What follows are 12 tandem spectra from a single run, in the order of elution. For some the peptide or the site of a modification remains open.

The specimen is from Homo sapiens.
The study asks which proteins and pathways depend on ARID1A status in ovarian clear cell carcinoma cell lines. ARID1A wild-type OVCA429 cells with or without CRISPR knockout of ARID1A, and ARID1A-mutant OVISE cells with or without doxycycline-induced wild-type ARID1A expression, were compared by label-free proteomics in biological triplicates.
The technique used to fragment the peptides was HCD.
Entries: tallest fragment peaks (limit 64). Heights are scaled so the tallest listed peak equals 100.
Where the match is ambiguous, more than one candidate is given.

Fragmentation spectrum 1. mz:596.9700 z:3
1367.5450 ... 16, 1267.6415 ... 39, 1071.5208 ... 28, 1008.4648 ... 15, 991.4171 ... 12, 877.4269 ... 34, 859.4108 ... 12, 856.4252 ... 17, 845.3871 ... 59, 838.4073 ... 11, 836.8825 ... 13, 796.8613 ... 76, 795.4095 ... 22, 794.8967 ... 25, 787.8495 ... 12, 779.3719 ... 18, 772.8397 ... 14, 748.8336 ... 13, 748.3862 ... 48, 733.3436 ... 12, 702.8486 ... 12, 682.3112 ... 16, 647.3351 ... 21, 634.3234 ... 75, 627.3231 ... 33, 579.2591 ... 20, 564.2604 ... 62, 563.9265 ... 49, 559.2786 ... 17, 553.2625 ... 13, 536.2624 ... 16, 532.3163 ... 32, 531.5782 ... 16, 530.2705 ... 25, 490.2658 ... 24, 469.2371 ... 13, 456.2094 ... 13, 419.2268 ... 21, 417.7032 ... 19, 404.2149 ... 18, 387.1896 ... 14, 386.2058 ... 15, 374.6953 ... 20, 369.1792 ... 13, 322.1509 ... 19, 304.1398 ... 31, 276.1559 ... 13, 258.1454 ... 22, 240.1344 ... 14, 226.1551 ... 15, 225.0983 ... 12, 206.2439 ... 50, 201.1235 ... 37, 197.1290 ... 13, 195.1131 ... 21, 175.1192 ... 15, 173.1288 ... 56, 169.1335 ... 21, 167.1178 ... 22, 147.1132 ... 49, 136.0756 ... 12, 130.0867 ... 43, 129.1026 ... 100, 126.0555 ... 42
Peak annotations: y1-H2O at 129.1026, y1-NH3 at 130.0867, y1 at 147.1132, a2 at 173.1288, b2 at 201.1235, y2-NH3 at 258.1454, internal PSH-H2O at 304.1398, internal PSH at 322.1509, y4 at 419.2268, y5 at 490.2658, y15^3+ at 530.2705, y10^2+ at 536.2624, y16^3+ at 559.2786, y6 at 627.3231, y12^2+ at 634.3234, y13^2+ at 702.8486, y15^2+ at 794.8967, y16^2+ at 838.4073, y8 at 856.4252, y10 at 1071.5208, y12 at 1267.6415
Proposed sequence: LSPSHPVSQTQHASGQK
Confidence: firm, 99%
Precursor error: -1.8 ppm
Explained intensity: 42%
Bond coverage: 10 of 16
Taxon: Homo sapiens
Neutral mass: 1787.888 Da
Stretches of unproven order: P3-S4, P6-V7, S8-Q9, T10-Q11, S14-Q16
Likely co-fragmented peptide: PPPKDDEMETDKQEK, charge 3, m/z 596.28; its peaks: b2 at 195.1131, y2 at 276.1559, y3 at 404.2149, y5 at 647.3351, y6 at 748.3862, y7 at 877.4269, y8 at 1008.4648

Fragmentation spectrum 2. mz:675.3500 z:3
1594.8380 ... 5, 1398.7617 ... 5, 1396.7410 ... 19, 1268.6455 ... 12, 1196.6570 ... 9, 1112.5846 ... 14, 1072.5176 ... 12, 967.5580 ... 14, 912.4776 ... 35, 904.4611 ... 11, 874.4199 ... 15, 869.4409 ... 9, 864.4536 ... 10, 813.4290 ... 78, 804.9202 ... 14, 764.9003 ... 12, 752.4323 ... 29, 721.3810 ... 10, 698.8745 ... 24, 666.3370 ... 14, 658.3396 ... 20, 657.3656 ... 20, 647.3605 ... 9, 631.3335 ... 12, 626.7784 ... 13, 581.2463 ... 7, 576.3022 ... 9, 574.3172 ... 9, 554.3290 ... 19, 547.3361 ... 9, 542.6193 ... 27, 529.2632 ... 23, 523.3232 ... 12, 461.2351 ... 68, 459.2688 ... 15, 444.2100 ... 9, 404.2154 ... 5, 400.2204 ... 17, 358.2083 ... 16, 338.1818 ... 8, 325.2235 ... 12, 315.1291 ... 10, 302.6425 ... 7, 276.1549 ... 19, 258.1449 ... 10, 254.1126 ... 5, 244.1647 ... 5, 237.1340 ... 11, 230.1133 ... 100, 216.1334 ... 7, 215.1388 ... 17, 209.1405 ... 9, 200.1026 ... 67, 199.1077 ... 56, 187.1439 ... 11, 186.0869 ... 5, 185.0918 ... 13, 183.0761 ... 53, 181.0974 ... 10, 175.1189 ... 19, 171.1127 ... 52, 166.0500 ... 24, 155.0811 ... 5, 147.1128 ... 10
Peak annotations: b2-NH3 at 183.0761, b2 at 200.1026, y2 at 230.1133, internal PVK at 325.2235, y3 at 358.2083, internal PTPVK at 523.3232, y5 at 554.3290, y17^3+ at 576.3022, y14^2+ at 721.3810, y7 at 752.4323, y15^2+ at 764.9003, y16-NH3^2+ at 804.9202, y16^2+ at 813.4290, y18^2+ at 912.4776, y9 at 967.5580, y11 at 1196.6570
Proposed sequence: AQPTPSSSATQSKPTPVKPN isolated at M+1
Confidence: good, 90%
Explained intensity: 40%
Bond coverage: 11 of 19
Taxon: Homo sapiens
Neutral mass: 2023.028 Da (M+1 peak)
Stretches of unproven order: A1-Q2, S7-A9, T10-Q11, S12-K13, P14-T15, P16-V17, P19-N20

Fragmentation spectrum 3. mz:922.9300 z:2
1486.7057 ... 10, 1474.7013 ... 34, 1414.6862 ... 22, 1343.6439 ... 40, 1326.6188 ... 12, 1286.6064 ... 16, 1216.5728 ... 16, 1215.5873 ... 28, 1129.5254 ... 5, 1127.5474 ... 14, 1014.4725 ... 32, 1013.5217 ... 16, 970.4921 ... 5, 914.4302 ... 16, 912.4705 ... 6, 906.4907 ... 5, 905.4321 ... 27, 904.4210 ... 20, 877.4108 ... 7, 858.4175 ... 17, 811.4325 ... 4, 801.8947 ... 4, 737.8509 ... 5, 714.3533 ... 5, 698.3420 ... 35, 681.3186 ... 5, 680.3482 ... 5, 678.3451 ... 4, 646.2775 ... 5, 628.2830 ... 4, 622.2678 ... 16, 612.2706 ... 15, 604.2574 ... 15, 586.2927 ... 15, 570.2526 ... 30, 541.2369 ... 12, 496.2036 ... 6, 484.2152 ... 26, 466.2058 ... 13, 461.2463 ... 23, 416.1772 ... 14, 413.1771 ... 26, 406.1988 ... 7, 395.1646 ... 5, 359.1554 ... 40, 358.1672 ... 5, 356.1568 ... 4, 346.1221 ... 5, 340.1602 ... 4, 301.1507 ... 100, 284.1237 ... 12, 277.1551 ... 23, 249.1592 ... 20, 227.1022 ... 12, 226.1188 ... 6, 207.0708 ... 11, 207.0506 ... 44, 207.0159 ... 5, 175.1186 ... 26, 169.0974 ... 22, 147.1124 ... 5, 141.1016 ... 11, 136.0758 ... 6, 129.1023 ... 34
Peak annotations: internal TGAA at 301.1507, y3 at 359.1554, b6-H2O at 413.1771, b7-H2O at 484.2152, b8-H2O at 541.2369, y5 at 570.2526, b9-H2O at 612.2706, y6-H2O at 680.3482, y6-NH3 at 681.3186, y6 at 698.3420, y7 at 811.4325, y8 at 912.4705, precursor-NH3^2+ at 914.4302, y9 at 1013.5217, b14-H2O at 1129.5254, y11 at 1215.5873, y12 at 1286.6064, y13-NH3 at 1326.6188, y13 at 1343.6439, y14 at 1414.6862, b17 at 1486.7057
Proposed sequence: GSGTGAAGASDTTIKPNPEN
Confidence: firm, 99%
Precursor error: -5.1 ppm
Explained intensity: 45%
Bond coverage: 10 of 19
Neutral mass: 1843.845 Da
Stretches of unproven order: G1-A6, S10-D11, P16-N17, P18-N20

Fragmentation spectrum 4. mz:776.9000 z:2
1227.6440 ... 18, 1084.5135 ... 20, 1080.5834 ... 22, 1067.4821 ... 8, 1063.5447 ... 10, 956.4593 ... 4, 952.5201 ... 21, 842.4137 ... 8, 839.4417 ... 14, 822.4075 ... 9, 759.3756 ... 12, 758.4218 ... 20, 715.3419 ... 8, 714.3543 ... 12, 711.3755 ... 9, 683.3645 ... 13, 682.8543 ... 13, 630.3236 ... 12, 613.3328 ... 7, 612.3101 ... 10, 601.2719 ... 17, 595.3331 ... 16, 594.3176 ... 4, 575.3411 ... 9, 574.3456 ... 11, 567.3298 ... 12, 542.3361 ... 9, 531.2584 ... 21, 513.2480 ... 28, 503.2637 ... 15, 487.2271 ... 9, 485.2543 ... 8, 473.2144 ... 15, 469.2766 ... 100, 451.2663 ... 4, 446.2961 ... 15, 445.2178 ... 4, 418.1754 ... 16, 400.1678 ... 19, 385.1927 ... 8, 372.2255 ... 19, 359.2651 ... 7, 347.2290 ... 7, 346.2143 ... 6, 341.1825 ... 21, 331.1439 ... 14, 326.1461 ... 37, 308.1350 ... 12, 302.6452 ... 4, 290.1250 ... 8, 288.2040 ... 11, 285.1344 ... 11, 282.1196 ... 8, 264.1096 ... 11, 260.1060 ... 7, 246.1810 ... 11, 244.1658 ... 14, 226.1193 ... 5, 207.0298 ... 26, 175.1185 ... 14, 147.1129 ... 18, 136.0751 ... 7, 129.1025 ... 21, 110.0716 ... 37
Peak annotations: imm(H) at 110.0716, y1-H2O at 129.1025, y1 at 147.1129, internal QP at 226.1193, internal HF at 285.1344, b3-H2O at 308.1350, b3 at 326.1461, y3 at 372.2255, a4 at 445.2178, y4-H2O at 451.2663, y4 at 469.2766, b4 at 473.2144, b5 at 601.2719, y11^2+ at 682.8543, y6 at 711.3755, b6 at 714.3543, y7-NH3 at 822.4075, y7 at 839.4417, b7 at 842.4137, y8 at 952.5201, b8 at 956.4593, y9-NH3 at 1063.5447, b9-NH3 at 1067.4821, y9 at 1080.5834, b9 at 1084.5135, y10 at 1227.6440
Proposed sequence: STHFQLQNQPPQK
Confidence: firm, 99%
Precursor error: +3.9 ppm
Explained intensity: 51%
Bond coverage: 10 of 12
Taxon: Homo sapiens
Neutral mass: 1551.785 Da
Stretches of unproven order: S1-T2, P11-Q12

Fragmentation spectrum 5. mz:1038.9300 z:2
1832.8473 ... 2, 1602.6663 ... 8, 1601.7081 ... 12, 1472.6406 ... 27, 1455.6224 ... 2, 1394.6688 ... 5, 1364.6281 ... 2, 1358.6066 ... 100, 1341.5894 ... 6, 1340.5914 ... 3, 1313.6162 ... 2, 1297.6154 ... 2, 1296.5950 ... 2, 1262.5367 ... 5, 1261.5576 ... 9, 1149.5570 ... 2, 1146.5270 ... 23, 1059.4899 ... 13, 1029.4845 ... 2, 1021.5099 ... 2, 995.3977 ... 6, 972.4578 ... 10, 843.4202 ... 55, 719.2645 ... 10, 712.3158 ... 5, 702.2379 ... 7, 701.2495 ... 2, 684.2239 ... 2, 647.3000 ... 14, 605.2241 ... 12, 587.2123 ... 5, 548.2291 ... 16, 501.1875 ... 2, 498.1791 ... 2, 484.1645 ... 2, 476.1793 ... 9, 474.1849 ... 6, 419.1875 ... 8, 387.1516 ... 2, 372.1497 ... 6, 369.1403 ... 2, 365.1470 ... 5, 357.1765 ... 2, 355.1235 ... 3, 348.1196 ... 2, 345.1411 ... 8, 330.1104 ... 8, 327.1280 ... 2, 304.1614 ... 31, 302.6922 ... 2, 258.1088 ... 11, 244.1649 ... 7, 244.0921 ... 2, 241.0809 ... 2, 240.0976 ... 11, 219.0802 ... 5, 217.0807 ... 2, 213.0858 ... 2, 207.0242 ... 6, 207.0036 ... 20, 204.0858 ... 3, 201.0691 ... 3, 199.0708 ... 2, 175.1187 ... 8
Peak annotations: y1 at 175.1187, internal SE-H2O at 199.0708, b2-H2O at 201.0691, internal PD at 213.0858, internal SE at 217.0807, b2 at 219.0802, internal EQ-H2O at 240.0976, internal EN at 244.0921, internal EQ at 258.1088, y2 at 304.1614, internal NPD at 327.1280, b3-H2O at 330.1104, internal SEQ at 345.1411, b3 at 348.1196, internal EQE-H2O at 369.1403, internal QEN at 372.1497, internal EQE at 387.1516, y3 at 419.1875, internal SEQE at 474.1849, b4 at 476.1793, y4 at 548.2291, b5-H2O at 587.2123, b5 at 605.2241, y5 at 647.3000, b6-H2O at 701.2495, b6-NH3 at 702.2379, b6 at 719.2645, y7 at 843.4202, y8 at 972.4578, y9 at 1059.4899, y10 at 1146.5270, y11 at 1261.5576, y12-H2O at 1340.5914, y12-NH3 at 1341.5894, y12 at 1358.6066, y13-NH3 at 1455.6224, y13 at 1472.6406, y14 at 1601.7081
Proposed sequence: MSEQENPDSSEPVVEDER
Confidence: firm, 99%
Precursor error: -6.5 ppm
Explained intensity: 81%
Bond coverage: 15 of 17
Taxon: Homo sapiens
Neutral mass: 2075.845 Da
Stretches of unproven order: M1-S2, P12-V13

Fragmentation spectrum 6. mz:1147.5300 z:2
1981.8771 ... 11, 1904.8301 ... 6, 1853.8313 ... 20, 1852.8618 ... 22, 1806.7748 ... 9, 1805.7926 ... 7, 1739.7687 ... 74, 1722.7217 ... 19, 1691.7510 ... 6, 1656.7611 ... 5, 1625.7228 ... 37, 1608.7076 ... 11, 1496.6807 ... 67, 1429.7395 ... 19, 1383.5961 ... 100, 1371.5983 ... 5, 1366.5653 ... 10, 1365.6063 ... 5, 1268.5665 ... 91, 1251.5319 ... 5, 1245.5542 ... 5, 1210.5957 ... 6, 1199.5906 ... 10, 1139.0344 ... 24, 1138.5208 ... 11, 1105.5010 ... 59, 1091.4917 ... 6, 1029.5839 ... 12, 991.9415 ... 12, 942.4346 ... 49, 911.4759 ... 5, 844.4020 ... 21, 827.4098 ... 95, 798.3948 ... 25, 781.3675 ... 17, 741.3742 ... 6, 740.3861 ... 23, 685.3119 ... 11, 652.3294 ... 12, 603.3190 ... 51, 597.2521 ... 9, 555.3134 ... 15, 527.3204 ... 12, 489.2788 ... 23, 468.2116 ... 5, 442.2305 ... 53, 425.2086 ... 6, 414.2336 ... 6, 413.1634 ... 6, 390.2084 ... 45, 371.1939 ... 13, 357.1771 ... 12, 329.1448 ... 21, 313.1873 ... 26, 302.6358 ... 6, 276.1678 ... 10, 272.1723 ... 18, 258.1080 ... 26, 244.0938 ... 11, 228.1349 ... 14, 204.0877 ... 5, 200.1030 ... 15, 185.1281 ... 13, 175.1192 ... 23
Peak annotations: y1 at 175.1192, b2 at 185.1281, internal AQ at 200.1030, internal LN at 228.1349, internal NE at 244.0938, internal QE at 258.1080, y2 at 276.1678, b3 at 313.1873, internal AQE at 329.1448, internal ELN at 357.1771, internal QEL at 371.1939, y3 at 390.2084, a4 at 414.2336, b4-NH3 at 425.2086, b4 at 442.2305, y4 at 489.2788, a5 at 527.3204, b5 at 555.3134, y5 at 603.3190, b6-NH3 at 652.3294, y6 at 740.3861, b7-NH3 at 781.3675, b7 at 798.3948, y7 at 827.4098, b8 at 911.4759, y8 at 942.4346, y9 at 1105.5010, precursor-H2O^2+ at 1138.5208, precursor-NH3^2+ at 1139.0344, y10-NH3 at 1251.5319, y10 at 1268.5665, y11-NH3 at 1366.5653, y11 at 1383.5961, y12 at 1496.6807, y13-NH3 at 1608.7076, y13 at 1625.7228, b14 at 1691.7510, y14-NH3 at 1722.7217, y14 at 1739.7687, b15 at 1805.7926, y15 at 1852.8618, y16 at 1981.8771
Proposed sequence: IAQELNELDYYDSHNVNTR
Confidence: firm, 99%
Precursor error: -6.8 ppm
Explained intensity: 85%
Bond coverage: 17 of 18
Taxon: Homo sapiens
Neutral mass: 2293.045 Da
Stretches of unproven order: I1-A2

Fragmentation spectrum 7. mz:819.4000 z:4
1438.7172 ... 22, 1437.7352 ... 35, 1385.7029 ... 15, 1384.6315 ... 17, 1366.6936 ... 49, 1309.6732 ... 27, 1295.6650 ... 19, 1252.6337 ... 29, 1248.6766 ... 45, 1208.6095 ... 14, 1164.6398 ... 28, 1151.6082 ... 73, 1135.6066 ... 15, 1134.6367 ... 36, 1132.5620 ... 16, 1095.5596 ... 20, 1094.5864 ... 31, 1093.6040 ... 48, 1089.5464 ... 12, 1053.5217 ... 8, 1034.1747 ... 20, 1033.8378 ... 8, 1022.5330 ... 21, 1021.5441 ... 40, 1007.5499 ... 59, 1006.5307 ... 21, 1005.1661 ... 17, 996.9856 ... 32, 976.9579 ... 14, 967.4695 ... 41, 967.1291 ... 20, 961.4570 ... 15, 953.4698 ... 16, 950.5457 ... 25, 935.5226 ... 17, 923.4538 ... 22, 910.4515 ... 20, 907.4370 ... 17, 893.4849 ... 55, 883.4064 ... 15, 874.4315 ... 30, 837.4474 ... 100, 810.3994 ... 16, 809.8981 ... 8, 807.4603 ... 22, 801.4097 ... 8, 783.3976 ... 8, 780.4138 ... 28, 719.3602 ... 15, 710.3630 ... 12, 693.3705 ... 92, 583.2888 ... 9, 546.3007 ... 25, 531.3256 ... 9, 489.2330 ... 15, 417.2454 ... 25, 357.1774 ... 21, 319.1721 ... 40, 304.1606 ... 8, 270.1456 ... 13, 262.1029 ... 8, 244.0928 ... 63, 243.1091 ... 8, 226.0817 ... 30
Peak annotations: b3-H2O at 244.0928, b3 at 262.1029, y3 at 319.1721, b4-H2O at 357.1774, b5 at 489.2330, y5 at 546.3007, y16^3+ at 583.2888, y6 at 693.3705, y14^2+ at 780.4138, y16^2+ at 874.4315, y8 at 893.4849, y18^2+ at 953.4698, y28^3+ at 967.1291, y28^3+ isotope at 967.4695, y19^2+ at 996.9856, y9 at 1021.5441, b31^3+ at 1033.8378, b31^3+ isotope at 1034.1747, y20^2+ at 1053.5217, y22^2+ at 1132.5620, y10 at 1134.6367, y11 at 1248.6766, y12 at 1385.7029
Proposed sequence: SSSLNQQGAHSALSSASTSSHNLQSIFNIGSR isolated at M+1
Confidence: fair, 70%
Also possible: SSSLNQQ[+0.9840]GAHSALSSASTSSHNLQSIFNIGSR (speculative, 10%); SSSLNQ[+0.9840]QGAHSALSSASTSSHNLQSIFNIGSR (speculative, 10%)
Taxon: Homo sapiens
Neutral mass: 3273.571 Da (M+1 peak)

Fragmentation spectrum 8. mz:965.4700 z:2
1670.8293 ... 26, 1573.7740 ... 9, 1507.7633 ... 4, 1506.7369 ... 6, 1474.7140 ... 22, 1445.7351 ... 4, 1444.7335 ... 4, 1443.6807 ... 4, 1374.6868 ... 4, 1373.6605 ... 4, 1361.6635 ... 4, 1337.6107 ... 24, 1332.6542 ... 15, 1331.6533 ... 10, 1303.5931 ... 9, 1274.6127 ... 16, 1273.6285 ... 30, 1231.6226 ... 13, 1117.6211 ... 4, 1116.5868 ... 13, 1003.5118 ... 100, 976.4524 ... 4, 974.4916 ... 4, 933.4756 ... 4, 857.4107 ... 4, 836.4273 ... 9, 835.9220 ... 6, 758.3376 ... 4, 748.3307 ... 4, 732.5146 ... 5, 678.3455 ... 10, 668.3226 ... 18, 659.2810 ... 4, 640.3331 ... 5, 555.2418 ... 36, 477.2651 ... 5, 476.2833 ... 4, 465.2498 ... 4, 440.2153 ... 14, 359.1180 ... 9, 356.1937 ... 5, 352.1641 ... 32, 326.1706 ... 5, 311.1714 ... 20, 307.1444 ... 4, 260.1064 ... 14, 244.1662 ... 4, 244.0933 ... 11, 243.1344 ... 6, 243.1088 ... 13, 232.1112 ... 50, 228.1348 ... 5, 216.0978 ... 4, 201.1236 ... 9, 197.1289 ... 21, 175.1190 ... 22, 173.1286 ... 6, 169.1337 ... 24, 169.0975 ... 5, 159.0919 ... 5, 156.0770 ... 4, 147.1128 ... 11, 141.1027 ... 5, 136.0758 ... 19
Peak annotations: y1 at 147.1128, a2 at 232.1112, b2 at 260.1064, internal PVN at 311.1714, internal DIP at 326.1706, internal NED at 359.1180, internal PVNE at 440.2153, internal PVNED at 555.2418, internal PVNEDI at 668.3226, y6 at 678.3455, y15^2+ at 835.9220, y15^2+ isotope at 836.4273, y9 at 1003.5118, y10 at 1116.5868, y11 at 1231.6226, y13 at 1474.7140, y14 at 1573.7740, y15 at 1670.8293
Proposed sequence: C[+57.0215]VPVNEDIPEVSDMVVK
Confidence: firm, 99%
Precursor error: +1.6 ppm
Explained intensity: 49%
Bond coverage: 8 of 16
Taxon: Homo sapiens
Neutral mass: 1928.925 Da
Stretches of unproven order: C1-V2, N5-E6, P9-V11, S12-V16

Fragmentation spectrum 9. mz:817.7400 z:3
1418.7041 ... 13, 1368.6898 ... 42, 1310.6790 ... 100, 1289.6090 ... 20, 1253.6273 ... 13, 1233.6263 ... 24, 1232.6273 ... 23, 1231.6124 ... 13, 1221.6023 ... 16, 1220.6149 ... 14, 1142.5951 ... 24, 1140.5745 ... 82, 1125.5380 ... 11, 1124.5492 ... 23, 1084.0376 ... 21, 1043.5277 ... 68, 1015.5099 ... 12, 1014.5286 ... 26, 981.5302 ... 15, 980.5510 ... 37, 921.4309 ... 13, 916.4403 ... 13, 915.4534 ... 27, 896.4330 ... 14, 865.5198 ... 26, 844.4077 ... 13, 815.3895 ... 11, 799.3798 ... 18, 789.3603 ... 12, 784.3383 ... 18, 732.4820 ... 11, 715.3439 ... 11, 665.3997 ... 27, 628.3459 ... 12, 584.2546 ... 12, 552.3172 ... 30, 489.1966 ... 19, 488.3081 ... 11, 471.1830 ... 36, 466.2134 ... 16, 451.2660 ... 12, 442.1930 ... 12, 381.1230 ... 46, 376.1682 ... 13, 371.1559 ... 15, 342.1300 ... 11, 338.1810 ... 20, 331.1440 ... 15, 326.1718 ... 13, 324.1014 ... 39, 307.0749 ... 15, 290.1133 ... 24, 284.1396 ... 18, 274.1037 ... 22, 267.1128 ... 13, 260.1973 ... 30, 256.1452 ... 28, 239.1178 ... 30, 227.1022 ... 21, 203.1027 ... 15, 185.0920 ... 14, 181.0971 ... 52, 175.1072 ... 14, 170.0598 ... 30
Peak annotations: internal C[+57.0215]GL at 331.1440, y2 at 338.1810, internal YC[+57.0215]G at 381.1230, y3 at 451.2660, y4 at 552.3172, y5 at 665.3997, y7 at 865.5198, y15-NH3^2+ at 916.4403, y8 at 980.5510, b8 at 981.5302, y9 at 1140.5745, y11 at 1310.6790
Proposed sequence: FIGRESKYC[+57.0215]GLC[+57.0215]DSIITIYR
Confidence: good, 90%
Precursor error: -4.3 ppm
Explained intensity: 29%
Bond coverage: 9 of 19
Taxon: Homo sapiens
Neutral mass: 2450.198 Da
Stretches of unproven order: F1-Y8, G10-L11, S14-I15, Y19-R20

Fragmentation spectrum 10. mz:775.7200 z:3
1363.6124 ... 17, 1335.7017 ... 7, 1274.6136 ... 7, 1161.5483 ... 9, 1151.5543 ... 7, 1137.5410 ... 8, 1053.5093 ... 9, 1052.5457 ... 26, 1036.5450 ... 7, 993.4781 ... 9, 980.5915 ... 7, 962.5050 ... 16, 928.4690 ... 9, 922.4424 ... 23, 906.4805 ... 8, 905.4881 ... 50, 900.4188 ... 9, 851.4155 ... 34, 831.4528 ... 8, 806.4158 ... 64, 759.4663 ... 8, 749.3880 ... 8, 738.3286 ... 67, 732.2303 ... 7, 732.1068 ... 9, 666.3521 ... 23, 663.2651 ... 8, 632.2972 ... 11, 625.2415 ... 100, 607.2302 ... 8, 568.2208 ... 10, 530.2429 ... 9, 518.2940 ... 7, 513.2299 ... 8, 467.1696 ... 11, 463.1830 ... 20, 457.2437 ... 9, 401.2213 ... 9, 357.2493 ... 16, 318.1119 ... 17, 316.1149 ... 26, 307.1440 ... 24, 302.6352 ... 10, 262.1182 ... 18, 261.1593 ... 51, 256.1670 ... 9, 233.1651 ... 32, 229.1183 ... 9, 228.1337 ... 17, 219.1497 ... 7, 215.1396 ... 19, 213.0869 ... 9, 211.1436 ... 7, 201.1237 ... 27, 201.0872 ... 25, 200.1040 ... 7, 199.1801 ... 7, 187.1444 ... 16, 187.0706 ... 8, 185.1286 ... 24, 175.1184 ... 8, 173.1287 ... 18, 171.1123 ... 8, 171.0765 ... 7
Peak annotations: a2 at 233.1651, internal ALA at 256.1670, b2 at 261.1593, y2 at 307.1440, y3 at 467.1696, internal PDSAAA at 513.2299, b5 at 518.2940, y4 at 568.2208, y5-H2O at 607.2302, y5 at 625.2415, y6 at 738.3286, b8 at 831.4528, y7 at 851.4155, y8 at 922.4424, b9 at 962.5050, y9 at 993.4781, y11 at 1151.5543, y13 at 1363.6124
Proposed sequence: FLVSALAEMPDSAAALLGTC[+57.0215]C[+57.0215]K
Confidence: firm, 99%
Precursor error: +7.2 ppm
Explained intensity: 40%
Bond coverage: 13 of 21
Taxon: Homo sapiens
Neutral mass: 2324.138 Da
Stretches of unproven order: F1-L2, V3-A5, L6-E8, P10-D11, S12-A13, C21-K22

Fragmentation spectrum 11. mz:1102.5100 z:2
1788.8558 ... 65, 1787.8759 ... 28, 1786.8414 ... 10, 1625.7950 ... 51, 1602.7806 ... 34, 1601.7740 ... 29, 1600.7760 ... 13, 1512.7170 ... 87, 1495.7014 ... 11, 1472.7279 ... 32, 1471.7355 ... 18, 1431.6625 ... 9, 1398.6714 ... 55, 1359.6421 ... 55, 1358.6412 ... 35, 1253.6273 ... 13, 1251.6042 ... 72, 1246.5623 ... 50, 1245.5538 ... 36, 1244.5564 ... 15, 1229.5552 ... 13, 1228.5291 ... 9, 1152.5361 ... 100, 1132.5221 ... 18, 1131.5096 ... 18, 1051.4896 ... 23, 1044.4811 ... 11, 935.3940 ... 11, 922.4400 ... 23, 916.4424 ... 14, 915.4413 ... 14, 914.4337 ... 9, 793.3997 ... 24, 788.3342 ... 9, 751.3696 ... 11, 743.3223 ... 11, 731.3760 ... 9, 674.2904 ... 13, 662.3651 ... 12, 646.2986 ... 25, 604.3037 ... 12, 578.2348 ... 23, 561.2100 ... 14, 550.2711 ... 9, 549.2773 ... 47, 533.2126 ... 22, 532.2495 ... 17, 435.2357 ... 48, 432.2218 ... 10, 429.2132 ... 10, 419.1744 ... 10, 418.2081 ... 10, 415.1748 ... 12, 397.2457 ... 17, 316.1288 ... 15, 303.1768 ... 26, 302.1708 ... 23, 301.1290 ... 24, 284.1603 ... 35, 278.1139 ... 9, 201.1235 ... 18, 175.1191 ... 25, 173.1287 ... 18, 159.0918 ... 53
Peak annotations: imm(W) at 159.0918, internal VT-CO at 173.1287, y1 at 175.1191, internal VT at 201.1235, internal NY at 278.1139, b3 at 301.1290, b4 at 415.1748, y3-NH3 at 418.2081, y3 at 435.2357, y4-NH3 at 532.2495, y4 at 549.2773, b5-NH3 at 561.2100, b5 at 578.2348, y5 at 662.3651, b6-NH3 at 674.2904, b7-NH3 at 788.3342, y6 at 793.3997, y7 at 922.4400, b8-NH3 at 935.3940, b9 at 1051.4896, b10 at 1152.5361, y10 at 1251.6042, y11 at 1398.6714, y12-NH3 at 1495.7014, y12 at 1512.7170, y13 at 1625.7950, y14 at 1788.8558
Proposed sequence: GGWNYLNFVTEEMINPYR isolated at M+1
Confidence: good, 90%
Explained intensity: 55%
Bond coverage: 14 of 17
Taxon: Homo sapiens
Neutral mass: 2203.005 Da (M+1 peak)
Stretches of unproven order: G1-W3, P16-Y17

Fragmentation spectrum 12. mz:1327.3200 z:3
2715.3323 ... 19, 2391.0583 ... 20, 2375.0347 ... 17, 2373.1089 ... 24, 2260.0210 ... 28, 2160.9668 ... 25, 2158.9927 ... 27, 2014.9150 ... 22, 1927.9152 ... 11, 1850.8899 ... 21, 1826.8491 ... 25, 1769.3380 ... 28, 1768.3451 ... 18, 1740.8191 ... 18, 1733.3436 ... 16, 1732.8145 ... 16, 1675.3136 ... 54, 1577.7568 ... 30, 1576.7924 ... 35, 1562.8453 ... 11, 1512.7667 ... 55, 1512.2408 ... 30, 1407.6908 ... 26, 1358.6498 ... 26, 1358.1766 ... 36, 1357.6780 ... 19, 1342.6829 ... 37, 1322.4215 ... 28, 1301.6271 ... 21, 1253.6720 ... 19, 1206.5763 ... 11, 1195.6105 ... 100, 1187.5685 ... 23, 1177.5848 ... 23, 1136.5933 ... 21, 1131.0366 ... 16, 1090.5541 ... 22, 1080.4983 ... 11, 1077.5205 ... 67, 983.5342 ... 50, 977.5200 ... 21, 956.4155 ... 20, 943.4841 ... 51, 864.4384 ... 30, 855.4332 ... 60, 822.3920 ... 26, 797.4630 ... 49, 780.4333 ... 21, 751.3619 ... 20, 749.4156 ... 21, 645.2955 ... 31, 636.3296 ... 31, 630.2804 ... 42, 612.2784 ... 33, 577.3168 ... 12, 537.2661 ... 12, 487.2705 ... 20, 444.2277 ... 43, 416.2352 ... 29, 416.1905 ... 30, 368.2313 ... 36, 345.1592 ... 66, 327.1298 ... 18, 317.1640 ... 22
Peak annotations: a4 at 317.1640, internal PDN at 327.1298, b4 at 345.1592, y3 at 416.1905, b5 at 444.2277, internal PDNPL at 537.2661, b7-H2O at 612.2784, b7 at 630.2804, internal PDNPLV at 636.3296, y5 at 645.2955, y7 at 855.4332, b10 at 956.4155, y8 at 983.5342, y10-H2O at 1177.5848, y10 at 1195.6105, y11 at 1342.6829, y24^2+ at 1357.6780, y24^2+ isotope at 1358.1766, y27^2+ at 1512.2408, y13 at 1576.7924, y30^2+ at 1675.3136, y31^2+ at 1732.8145, y32^2+ at 1768.3451, y15 at 1826.8491, y16 at 1927.9152, y17 at 2014.9150, y19 at 2158.9927, y20 at 2260.0210, y21 at 2373.1089
Proposed sequence: GVGMVADPDNPLVLDILTGSSTSYSFFPDKPITQYPH isolated at M+1
Confidence: good, 90%
Explained intensity: 52%
Bond coverage: 19 of 36
Taxon: Homo sapiens
Neutral mass: 3978.938 Da (M+1 peak)
Stretches of unproven order: G1-M4, P8-N10, P11-V13, L14-I16, G19-S20, S23-Y24, S25-F26, P28-D29, P31-I32, T33-Q34, Y35-H37